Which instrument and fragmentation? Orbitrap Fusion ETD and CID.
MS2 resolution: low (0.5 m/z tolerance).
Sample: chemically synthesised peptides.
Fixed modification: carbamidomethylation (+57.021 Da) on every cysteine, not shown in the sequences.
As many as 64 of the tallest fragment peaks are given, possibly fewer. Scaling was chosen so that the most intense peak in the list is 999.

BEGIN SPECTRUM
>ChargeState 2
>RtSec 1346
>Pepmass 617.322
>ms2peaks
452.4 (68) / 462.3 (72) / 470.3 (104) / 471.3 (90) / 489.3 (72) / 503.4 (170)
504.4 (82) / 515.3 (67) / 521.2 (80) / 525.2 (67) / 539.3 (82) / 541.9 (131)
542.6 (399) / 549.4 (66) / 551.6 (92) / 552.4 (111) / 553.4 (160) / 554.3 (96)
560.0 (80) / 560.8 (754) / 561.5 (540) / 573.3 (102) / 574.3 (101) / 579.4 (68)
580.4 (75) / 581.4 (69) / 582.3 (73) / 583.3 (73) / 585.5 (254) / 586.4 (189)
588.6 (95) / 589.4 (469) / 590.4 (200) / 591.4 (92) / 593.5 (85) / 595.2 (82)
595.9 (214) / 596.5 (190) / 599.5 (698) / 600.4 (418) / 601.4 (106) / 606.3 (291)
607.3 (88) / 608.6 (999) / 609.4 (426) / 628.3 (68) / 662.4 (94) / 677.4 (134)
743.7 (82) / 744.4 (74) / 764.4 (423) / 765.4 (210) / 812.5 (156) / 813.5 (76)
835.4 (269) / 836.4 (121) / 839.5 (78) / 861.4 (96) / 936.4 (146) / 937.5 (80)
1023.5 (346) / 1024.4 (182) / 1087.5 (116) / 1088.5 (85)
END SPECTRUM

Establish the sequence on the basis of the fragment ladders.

At charge 2+, a precursor m/z of 617.322 gives a neutral mass of 1232.629 Da.

From the C-terminus, the y series, with water plus one proton (19.018) as its origin:
y? 462.3: +443.3 = a gap (residues unknown)
y? 549.4: +87.1 = S
y? 606.3: +56.9 = G
y? 677.4: +71.1 = A
y? 764.4: +87.0 = S
y? 835.4: +71.0 = A
y? 936.4: +101.0 = T
y? 1023.5: +87.1 = S
The whole peptide (MH+) lies 210.1 above the last y ion, matching a mass that would fit L/I + P

We read the b series from the N-terminus, starting from a proton (1.007):
b? 470.3: +469.3 = a gap (residues unknown)
b? 628.3: +158.0 = a mass that would fit A + S, or G + T
b? 1087.5: +459.2 = a gap (residues unknown)
Remaining mass between the last b ion and MH+ - H2O: 128.1 = K/Q

Given the precursor mass, the b ion at 1087.5 and the y ion at 462.3 break bonds that are 315.2 apart: a mass that would fit E + W

So far the sequence reads <210.1>STASAGS<315.2>(K/Q), with masses in place of the unread parts.

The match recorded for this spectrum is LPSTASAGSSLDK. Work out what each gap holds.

210.1 Da is LP, whose residues add up to 210.137.
315.2 Da is SLD, whose residues add up to 315.143.
Its calculated mass is 1232.625 Da, and the precursor gives 1232.629.

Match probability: 0.99
Ions assigned:
462.3	y4
549.4	y5
606.3	y6
677.4	y7
764.4	y8
835.4	y9
936.4	y10
1023.5	y11
560.8	y12²⁺
470.3	b5
628.3	b7
1087.5	b12
452.4	b5-H2O
539.3	b6-H2O
608.6	p-H2O²⁺
607.3	y6 isotope
765.4	y8 isotope
836.4	y9 isotope
937.5	y10 isotope
1024.4	y11 isotope
1088.5	b12 isotope